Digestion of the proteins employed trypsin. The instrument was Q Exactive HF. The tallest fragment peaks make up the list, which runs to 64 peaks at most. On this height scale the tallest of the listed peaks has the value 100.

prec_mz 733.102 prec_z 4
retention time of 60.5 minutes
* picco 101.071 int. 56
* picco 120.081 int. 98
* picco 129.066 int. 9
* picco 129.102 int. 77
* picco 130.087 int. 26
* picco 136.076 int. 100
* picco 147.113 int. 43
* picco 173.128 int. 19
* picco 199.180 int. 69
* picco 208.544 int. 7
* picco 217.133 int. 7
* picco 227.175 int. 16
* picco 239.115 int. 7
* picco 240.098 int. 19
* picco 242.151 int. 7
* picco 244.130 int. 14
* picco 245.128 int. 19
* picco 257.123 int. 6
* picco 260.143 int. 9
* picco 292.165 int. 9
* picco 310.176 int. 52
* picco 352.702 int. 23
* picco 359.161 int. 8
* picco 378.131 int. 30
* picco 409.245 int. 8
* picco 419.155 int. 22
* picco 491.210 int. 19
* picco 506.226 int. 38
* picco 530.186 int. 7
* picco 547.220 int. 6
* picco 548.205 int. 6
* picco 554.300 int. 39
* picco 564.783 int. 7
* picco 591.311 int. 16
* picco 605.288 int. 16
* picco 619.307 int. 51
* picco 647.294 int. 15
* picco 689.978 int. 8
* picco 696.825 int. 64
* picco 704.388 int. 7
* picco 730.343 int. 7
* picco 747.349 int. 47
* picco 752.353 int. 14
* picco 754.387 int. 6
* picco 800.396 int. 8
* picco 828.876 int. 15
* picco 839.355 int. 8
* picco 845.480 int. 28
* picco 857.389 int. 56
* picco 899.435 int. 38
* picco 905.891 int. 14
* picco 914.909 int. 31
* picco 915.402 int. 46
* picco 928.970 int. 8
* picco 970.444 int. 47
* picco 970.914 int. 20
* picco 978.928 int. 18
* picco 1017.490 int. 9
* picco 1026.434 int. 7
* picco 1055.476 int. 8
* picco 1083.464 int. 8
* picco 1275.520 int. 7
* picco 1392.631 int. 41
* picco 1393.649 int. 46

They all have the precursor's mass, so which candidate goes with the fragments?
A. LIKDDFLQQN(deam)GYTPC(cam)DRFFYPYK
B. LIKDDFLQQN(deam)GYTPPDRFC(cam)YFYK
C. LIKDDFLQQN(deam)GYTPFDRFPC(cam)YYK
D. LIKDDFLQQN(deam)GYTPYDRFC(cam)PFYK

Candidate D. The number of matched b and y ions is 11 for A, 11 for B, 11 for C and 14 for D.

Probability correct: 98%
Interpreted peaks:
- immonium Q, 101.07
- immonium F, 120.08
- y(1)-H2O, 129.10
- y(1)-NH3, 130.09
- immonium Y, 136.08
- y(1), 147.11
- a(2), 199.18
- internal-PF-CO, 217.13
- b(2), 227.18
- internal-LQ, 242.15
- internal-KD, 244.13
- internal-PF, 245.13
- internal-QQ, 257.12
- y(2)-H2O, 292.17
- y(2), 310.18
- internal-DDF, 378.13
- internal-DDFL, 491.21
- internal-KDDF, 506.23
- y(4), 554.30
- y(10)++, 696.83
- y(11)++, 747.35
- y(12)++, 828.88
- internal-PYDRFC(cam), 839.36
- b(7), 845.48
- y(13)++, 857.39
- b(15)++, 899.44
- y(14)-H2O++, 905.89
- y(14)++, 914.91
- y(15)++, 978.93
- y(7), 1017.49
- y(10), 1392.63